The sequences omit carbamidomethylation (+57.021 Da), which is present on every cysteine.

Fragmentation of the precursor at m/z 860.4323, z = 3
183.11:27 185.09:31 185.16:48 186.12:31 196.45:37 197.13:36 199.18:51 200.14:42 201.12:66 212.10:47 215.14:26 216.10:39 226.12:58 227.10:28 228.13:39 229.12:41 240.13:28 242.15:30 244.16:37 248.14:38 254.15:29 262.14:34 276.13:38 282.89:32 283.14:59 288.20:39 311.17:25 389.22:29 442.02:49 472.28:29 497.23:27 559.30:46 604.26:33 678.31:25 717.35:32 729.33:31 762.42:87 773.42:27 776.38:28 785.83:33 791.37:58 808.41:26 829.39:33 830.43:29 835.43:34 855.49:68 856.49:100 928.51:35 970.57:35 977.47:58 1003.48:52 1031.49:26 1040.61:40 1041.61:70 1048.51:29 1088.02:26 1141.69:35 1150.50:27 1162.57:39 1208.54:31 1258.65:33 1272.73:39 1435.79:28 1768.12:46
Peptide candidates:
1. IVNGHIQPNLGDLCASVAETLDDK [0.90]
Bond coverage: 7 of 23
From protein: Nuclear pore complex protein Nup93 (NUP93, A0A671V5B0)
Location: 196-219
Organism: Sparus aurata
Measured neutral mass: 2578.275 Da
Annotation: 185.16 [a2] | 262.14 [y2] | 762.42 [b7] | 791.37 [y7] | 977.47 [y9] | 1048.51 [y10] | 1208.54 [y11] | 1258.65 [b12]

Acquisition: Species: Sparus aurata. Experimental condition: material: skin mucus; treatment: hypoxia. Digestion enzyme: trypsin. Mass spectrometer: Q Exactive.